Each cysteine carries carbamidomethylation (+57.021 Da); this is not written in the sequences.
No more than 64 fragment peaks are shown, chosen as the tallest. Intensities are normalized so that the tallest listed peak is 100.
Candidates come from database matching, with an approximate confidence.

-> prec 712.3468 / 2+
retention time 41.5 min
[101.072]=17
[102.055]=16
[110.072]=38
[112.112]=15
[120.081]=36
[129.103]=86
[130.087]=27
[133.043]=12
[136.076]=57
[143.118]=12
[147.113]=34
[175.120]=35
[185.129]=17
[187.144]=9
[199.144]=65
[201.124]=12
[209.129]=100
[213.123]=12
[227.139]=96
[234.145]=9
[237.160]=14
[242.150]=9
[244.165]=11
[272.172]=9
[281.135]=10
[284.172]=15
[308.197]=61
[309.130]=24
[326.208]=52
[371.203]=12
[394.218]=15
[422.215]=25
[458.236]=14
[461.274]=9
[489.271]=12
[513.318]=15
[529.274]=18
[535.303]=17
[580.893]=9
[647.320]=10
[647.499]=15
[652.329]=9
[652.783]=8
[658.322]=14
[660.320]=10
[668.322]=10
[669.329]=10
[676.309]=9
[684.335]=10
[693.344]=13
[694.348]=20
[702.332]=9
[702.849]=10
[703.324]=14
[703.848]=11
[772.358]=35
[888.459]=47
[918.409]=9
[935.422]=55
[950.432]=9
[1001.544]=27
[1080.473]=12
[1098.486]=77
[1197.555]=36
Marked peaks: {"147.113": "y1 +K", "284.172": "y2 +H", "371.203": "y3 +S", "458.236": "y4 +S", "529.274": "y5 +A", "658.322": "y6 +E", "772.358": "y7 +N", "935.422": "y8 +Y", "1098.486": "y9 +Y", "1197.555": "y10 +V", "227.139": "b2 +(+26.02)-IS", "326.208": "b3 +V", "489.271": "b4 +Y", "652.329": "b5 +Y", "129.103": "y1-H2O", "130.087": "y1-NH3", "1080.473": "y9-H2O", "209.129": "b2-H2O", "308.197": "b3-H2O", "112.112": "a1", "199.144": "a2", "461.274": "a4", "102.055": "Imm-E", "110.072": "Imm-H", "136.076": "Imm-Y"}
Best candidate: (+26.02)-ISVYYNEASSHK [probable, 90%]
Mods: an acetaldehyde adduct on the N-terminus
Theoretical neutral mass: 1422.6779 Da
Explained intensity: 62%
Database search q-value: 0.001
Stretches of unproven order: I1-S2

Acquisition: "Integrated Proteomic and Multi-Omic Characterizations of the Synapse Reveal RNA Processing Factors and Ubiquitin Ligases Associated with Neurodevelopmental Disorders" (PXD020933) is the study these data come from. The study's record names Homo sapiens and Mus musculus. PSD fractionation (sucrose/Triton/deoxycholate) or antibody immunoprecipitation from cortex lysate; SDS-PAGE, gel slices trypsin-digested, peptides extracted, stage-tip desalting; nanoLC (EASY-nLC1200) on Q Exactive Plus Orbitrap. The sample: strain: hiPSC-derived induced neurons; material: induced neurons; time: 3 weeks; extract: postsynaptic density fraction. The peptides come from proteins digested with trypsin. Fragment ions were generated by HCD.